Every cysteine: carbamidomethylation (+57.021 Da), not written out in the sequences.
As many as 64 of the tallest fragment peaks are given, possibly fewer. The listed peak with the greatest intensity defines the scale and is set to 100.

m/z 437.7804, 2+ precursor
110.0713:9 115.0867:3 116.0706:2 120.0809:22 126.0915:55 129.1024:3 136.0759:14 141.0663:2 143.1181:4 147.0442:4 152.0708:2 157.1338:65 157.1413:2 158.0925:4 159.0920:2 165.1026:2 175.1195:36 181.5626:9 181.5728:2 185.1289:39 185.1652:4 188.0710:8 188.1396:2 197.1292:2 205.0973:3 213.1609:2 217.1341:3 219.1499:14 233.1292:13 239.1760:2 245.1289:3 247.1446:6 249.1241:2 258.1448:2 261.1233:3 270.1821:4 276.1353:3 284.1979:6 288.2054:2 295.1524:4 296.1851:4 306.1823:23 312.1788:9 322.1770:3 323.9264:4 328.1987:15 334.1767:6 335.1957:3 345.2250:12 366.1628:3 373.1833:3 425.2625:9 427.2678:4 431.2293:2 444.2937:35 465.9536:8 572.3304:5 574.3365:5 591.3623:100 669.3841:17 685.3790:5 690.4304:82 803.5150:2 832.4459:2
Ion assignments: 175.12 y1 | 345.23 y2 | 444.29 y3 | 591.36 y4 | 296.19 y4^2 | 690.43 y5 | 803.52 y6 | 185.13 b2 | 284.20 b3 | 158.09 y1-17 | 328.20 y2-17 | 427.27 y3-17 | 574.34 y4-17 | 157.13 a2 | 185.17 int(LV-28) | 213.16 int(LV) | 219.15 int(VF-28) | 247.14 int(VF) | 270.18 int(VK[+42.0106]) | 120.08 immonium F | 126.09 immonium K(ac)-17 | 143.12 immonium K(ac)
Leading candidate: ALVFVK[+42.0106]R
How sure: 99%
Formula: C42H71N11O9 | Calculated monoisotopic mass: 873.5436 Da | Precursor error: +3.0 ppm | Bonds covered: 6 of 6 | Protein: Serine/threonine-protein kinase PKH1 (PKH1, Q03407) | Residues the ladder does not order: none

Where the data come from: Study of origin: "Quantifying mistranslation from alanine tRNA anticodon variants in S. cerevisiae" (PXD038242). The specimen is from Saccharomyces cerevisiae. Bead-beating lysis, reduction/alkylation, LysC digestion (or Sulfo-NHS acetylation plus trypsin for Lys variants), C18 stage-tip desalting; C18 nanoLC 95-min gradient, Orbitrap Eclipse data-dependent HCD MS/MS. Conditions of this sample: material: cells; medium: medium lacking leucine and uracil. The peptides result from digestion with trypsin. Run on Orbitrap Eclipse, fragmented with HCD.